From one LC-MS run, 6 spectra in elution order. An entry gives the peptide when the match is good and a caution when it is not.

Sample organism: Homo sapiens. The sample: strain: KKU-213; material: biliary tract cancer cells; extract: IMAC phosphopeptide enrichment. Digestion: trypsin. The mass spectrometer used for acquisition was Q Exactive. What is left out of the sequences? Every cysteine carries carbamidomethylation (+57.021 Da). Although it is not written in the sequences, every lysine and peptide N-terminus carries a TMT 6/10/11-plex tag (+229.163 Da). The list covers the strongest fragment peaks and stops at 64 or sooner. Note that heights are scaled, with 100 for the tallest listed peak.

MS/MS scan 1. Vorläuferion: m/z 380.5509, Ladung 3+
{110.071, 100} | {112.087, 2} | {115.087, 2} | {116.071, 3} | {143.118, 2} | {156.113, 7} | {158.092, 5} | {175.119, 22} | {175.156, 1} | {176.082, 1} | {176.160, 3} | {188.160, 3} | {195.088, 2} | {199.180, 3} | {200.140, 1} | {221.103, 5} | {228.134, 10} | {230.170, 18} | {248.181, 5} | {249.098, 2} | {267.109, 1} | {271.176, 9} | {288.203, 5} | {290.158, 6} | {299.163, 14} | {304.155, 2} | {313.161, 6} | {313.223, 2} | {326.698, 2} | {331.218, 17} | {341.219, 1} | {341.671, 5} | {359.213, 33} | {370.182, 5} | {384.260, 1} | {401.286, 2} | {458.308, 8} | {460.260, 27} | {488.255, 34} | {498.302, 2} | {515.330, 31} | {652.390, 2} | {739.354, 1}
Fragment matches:
y1 +R: 175.119
y2 +I: 288.203
y3 +L: 401.286
y4 +G: 458.308
y5 +G: 515.330
y6 +H: 652.390
y6^2: 326.698
b1 +E: 359.213
b2 +E: 488.255
b3^2 +H: 313.161
b4^2 +G: 341.671
b5 +G: 739.354
b5^2: 370.182
y1-17: 158.092
y2-17: 271.176
y3-17: 384.260
y5-17: 498.302
b3-18^2: 304.155
a1: 331.218
a2: 460.260
int(HG): 195.088
int(GGL): 228.134
int(EH-18): 249.098
int(EH): 267.109
int(GGLI): 341.219
imm. H: 110.071
imm. R-17: 112.087
tag ion: 230.170
Best candidate: EEHGGLIR, 0.99
Observed mass: 1138.631 Da

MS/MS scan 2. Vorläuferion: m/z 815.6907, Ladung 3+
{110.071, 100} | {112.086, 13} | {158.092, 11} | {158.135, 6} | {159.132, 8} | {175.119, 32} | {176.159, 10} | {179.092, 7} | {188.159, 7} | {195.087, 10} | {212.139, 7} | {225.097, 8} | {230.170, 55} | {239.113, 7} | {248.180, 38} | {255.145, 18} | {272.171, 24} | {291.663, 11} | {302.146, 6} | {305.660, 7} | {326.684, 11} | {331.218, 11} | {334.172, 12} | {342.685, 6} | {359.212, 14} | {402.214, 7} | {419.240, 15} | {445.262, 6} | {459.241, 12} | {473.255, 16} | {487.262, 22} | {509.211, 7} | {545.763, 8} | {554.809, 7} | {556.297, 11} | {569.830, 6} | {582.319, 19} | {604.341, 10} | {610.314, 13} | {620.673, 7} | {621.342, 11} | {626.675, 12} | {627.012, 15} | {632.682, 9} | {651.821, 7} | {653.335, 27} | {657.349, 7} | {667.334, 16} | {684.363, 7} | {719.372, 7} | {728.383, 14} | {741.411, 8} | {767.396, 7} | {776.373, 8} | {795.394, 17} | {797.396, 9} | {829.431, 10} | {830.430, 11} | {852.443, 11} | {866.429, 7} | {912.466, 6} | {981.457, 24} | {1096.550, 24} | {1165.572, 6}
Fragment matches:
y1 +R: 175.119
y2 +P: 272.171
y3 +F: 419.240
y4 +H: 556.297
y5 +T: 657.349
y6 +A: 728.383
y7 +T: 829.431
b1 +E: 359.212
b2 +N: 473.255
b3 +H: 610.314
b3^2: 305.660
b4 +G: 667.334
b4^2: 334.172
b5 +Q: 795.394
b6 +A: 866.429
b7 +D: 981.457
y1-17: 158.092
y2-17: 255.145
y3-17: 402.214
y8-64: 912.466
y10-64: 1096.550
a1: 331.218
a2: 445.262
a3: 582.319
a5: 767.396
int(HG): 195.087
int(TH): 239.113
imm. H: 110.071
imm. R-17: 112.086
tag ion: 230.170
Best candidate: ENHGQADHS(ph)PSM(ox)TATHFPR, 0.75 / ENHGQADHSPS(ph)M(ox)TATHFPR, 0.20
Positional isomers that this scan does not fully resolve.
Observed mass: 2444.050 Da

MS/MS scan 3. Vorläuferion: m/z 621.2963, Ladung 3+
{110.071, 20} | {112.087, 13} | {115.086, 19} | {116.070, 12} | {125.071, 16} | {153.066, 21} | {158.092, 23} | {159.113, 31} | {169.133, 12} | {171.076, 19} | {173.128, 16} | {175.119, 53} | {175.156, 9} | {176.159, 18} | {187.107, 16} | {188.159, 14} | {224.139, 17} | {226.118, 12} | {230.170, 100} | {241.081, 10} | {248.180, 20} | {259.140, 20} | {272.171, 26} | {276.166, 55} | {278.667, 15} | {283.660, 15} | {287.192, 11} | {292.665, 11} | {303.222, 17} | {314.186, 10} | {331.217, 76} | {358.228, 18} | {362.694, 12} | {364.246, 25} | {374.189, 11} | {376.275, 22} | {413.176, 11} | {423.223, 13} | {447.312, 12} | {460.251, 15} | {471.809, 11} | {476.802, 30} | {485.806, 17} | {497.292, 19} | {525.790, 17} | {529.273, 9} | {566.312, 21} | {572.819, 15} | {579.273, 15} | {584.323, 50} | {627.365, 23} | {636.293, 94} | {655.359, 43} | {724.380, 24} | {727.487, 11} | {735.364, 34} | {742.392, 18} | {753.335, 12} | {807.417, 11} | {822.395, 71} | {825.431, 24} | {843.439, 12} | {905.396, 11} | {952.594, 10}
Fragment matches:
y1 +R: 175.119
y2 +T: 276.166
y5 +SSE: 579.273
y6 +G: 636.293
y7 +V: 735.364
y8 +S: 822.395
b1 +T: 331.217
b5: 753.335
y1-17: 158.092
y2-17: 259.140
b3-98: 497.292
b4-98: 584.323
b5-98: 655.359
b6-98: 742.392
b7-98: 843.439
a1: 303.222
int(VS-28): 159.113
int(VS): 187.107
imm. R-17: 112.087
tag ion: 230.170
Best candidate: TPS(ph)SASTVSVGSSETR, 0.80 / TPSS(ph)ASTVSVGSSETR, 0.20
Positional isomers that this scan does not fully resolve.
Observed mass: 1860.867 Da

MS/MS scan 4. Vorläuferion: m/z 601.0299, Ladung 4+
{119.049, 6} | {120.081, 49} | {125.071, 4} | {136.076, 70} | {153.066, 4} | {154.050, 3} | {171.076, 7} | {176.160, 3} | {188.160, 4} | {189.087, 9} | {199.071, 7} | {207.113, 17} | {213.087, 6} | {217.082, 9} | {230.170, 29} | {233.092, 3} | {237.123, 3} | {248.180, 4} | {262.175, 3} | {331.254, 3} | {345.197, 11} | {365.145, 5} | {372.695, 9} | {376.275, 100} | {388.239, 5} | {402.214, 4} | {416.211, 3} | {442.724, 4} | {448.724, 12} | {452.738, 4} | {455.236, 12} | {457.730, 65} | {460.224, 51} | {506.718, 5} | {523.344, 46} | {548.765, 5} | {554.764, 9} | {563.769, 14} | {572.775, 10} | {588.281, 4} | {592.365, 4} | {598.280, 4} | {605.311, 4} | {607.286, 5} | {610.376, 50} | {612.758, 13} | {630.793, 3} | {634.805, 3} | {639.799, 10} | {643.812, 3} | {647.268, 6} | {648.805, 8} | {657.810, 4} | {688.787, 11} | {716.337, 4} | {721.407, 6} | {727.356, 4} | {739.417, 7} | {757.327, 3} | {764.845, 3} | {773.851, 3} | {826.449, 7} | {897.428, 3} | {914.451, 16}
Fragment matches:
y1 +K: 376.275
y2 +F: 523.344
y2^2: 262.175
y3 +S: 610.376
y4 +E: 739.417
y5 +S: 826.449
b1 +D: 345.197
b2 +D: 460.224
b3 +Q: 588.281
b4^2 +R: 372.695
b5^2 +S: 416.211
b6^2 +T(ph): 506.718
b8^2 +PD: 612.758
y3-18: 592.365
y4-18: 721.407
b4-17: 727.356
b6-98: 914.451
b6-98^2: 457.730
b8-98^2: 563.769
b9-98^2: 607.286
b9-18^2: 647.268
b10-98^2: 657.810
int(ST-18): 171.076
int(ST): 189.087
int(SE-18): 199.071
int(PD): 213.087
int(SE): 217.082
imm. F: 120.081
imm. Y: 136.076
tag ion: 230.170
Best candidate: DDQRST(ph)PDSTYSESFK, 0.95 / DDQRS(ph)TPDSTYSESFK, 0.05
Positional isomers that this scan does not fully resolve.
Observed mass: 2400.090 Da

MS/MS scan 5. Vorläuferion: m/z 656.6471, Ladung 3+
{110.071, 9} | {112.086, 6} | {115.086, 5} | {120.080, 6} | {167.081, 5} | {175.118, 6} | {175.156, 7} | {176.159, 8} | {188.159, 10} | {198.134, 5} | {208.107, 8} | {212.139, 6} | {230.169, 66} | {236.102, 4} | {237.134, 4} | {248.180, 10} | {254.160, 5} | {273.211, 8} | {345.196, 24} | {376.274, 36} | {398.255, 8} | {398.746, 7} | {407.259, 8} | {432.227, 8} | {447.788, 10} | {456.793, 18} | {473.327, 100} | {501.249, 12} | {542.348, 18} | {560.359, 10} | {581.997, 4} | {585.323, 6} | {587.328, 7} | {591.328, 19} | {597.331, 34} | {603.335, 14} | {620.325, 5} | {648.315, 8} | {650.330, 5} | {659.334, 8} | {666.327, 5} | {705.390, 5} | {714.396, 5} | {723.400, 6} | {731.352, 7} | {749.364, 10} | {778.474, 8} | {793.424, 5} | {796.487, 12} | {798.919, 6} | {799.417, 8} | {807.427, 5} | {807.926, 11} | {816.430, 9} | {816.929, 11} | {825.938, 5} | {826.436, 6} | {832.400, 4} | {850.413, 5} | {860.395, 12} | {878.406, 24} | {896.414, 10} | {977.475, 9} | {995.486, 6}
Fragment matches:
y1 +K: 376.274
y2 +P: 473.327
b1 +D: 345.196
b2 +S: 432.227
b4 +SF: 666.327
y3-98: 542.348
y5-98^2: 398.255
y6-98^2: 447.788
b3-18: 501.249
b4-18: 648.315
b5-98: 749.364
b6-98: 878.406
b7-98: 977.475
imm. R-17: 112.086
imm. F: 120.080
tag ion: 230.169
Best candidate: DSSFT(ph)EVPRS(ph)PK, 0.75 / DSS(ph)FTEVPRS(ph)PK, 0.20
Positional isomers that this scan does not fully resolve.
Observed mass: 1966.919 Da

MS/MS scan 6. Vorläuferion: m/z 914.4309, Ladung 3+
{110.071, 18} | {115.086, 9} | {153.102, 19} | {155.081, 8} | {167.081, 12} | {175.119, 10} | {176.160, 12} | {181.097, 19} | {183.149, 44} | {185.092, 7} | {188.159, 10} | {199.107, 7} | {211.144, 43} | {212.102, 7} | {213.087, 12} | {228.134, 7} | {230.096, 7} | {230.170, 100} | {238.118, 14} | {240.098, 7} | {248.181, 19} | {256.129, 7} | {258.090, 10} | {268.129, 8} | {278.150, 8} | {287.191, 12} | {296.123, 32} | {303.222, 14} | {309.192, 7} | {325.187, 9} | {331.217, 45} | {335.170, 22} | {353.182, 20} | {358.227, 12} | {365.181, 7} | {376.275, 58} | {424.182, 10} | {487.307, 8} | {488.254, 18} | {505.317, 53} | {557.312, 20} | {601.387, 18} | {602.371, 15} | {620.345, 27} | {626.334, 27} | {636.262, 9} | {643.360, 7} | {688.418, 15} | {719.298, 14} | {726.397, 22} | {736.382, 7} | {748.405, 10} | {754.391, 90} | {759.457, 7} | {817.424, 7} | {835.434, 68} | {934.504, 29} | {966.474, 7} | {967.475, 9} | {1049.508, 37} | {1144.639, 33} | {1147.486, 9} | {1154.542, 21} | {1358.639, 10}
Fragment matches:
y1 +K: 376.275
y2 +E: 505.317
y3 +D: 620.345
y4 +Q: 748.405
y5 +S: 835.434
y6 +V: 934.504
y8 +PL: 1144.639
b1 +T: 331.217
b3 +PE: 557.312
y2-18: 487.307
y5-18: 817.424
b4-98: 626.334
b5-98: 754.391
b7-98: 966.474
b8-98: 1147.486
a1: 303.222
int(PGT-18): 238.118
int(PGT): 256.129
int(PPGT): 353.182
tag ion: 230.170
Best candidate: TPES(ph)QPDT(ph)PPGTPLVSQDEK, 0.90 / TPES(ph)QPDTPPGT(ph)PLVSQDEK, 0.05
Positional isomers that this scan does not fully resolve.
Observed mass: 2740.271 Da